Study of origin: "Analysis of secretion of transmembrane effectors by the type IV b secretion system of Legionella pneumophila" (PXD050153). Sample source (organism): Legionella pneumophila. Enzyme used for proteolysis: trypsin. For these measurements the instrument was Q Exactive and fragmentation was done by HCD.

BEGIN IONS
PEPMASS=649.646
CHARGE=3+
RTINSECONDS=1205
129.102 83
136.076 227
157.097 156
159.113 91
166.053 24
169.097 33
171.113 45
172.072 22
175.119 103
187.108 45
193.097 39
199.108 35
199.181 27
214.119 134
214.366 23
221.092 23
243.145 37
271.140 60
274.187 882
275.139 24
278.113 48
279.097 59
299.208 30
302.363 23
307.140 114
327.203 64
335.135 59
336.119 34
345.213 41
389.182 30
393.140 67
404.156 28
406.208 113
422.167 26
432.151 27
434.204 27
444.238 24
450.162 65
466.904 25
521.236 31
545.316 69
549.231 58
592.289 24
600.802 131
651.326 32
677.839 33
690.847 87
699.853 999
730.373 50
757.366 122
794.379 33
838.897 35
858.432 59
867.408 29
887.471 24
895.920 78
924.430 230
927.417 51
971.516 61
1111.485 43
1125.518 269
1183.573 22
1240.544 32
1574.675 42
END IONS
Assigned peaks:
175.12 → y1
274.19 → y2
545.32 → y4
600.80 → y10²⁺
651.33 → y11²⁺
699.85 → y12²⁺
757.37 → y13²⁺
838.90 → y14²⁺
867.41 → y15²⁺
895.92 → y16²⁺
924.43 → y17²⁺
157.10 → b2
214.12 → b3
271.14 → b4
434.20 → b5
549.23 → b6
1183.57 → y10-NH3
592.29 → y10-NH3²⁺
690.85 → y12-H2O²⁺
927.42 → b10-H2O
129.10 → a2
243.15 → a4
406.21 → a5
521.24 → a6
171.11 → internal PT-CO
172.07 → internal GGG
193.10 → internal GY-CO
199.11 → internal PT
221.09 → internal GY
278.11 → internal GGY
279.10 → internal YD
335.14 → internal GGGY
336.12 → internal GYD
393.14 → internal GGYD
136.08 → immonium Y
Ranking:
1) VGGGYDPTPTNDIDRDVR, probability 95%
Mods: none
Monoisotopic mass: 1945.9130 Da
Bond coverage: 11 of 17
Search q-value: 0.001
Residues the ladder does not order: P9-D14, R15-D16